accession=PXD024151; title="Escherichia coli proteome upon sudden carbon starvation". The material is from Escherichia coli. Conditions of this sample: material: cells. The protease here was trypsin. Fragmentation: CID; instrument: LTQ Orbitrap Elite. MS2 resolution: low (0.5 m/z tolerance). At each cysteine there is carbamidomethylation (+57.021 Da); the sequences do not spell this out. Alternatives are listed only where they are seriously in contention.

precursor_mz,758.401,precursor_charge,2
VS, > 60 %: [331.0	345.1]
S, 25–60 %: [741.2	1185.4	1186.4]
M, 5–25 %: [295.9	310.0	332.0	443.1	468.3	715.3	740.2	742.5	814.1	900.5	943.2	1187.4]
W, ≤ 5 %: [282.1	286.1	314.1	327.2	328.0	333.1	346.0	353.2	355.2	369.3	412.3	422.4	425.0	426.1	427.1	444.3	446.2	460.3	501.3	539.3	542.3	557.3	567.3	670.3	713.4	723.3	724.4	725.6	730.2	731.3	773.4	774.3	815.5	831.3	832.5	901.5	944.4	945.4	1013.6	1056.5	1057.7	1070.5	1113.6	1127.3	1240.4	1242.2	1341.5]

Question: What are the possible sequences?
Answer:
* SAVNAIETRQDGVR (0.99)

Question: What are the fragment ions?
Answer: 314.1 -> y3-NH3 | 331.0 -> y3 | 425.0 -> b5-H2O | 426.1 -> b5-NH3 | 443.1 -> b5 | 444.3 -> b5 isotope | 446.2 -> y4 | 539.3 -> b6-NH3 | 730.2 -> y6 | 831.3 -> y7 | 943.2 -> y8-NH3 | 1070.5 -> b10 | 1185.4 -> b11 | 1186.4 -> b11 isotope | 1240.4 -> y11-H2O | 1341.5 -> b13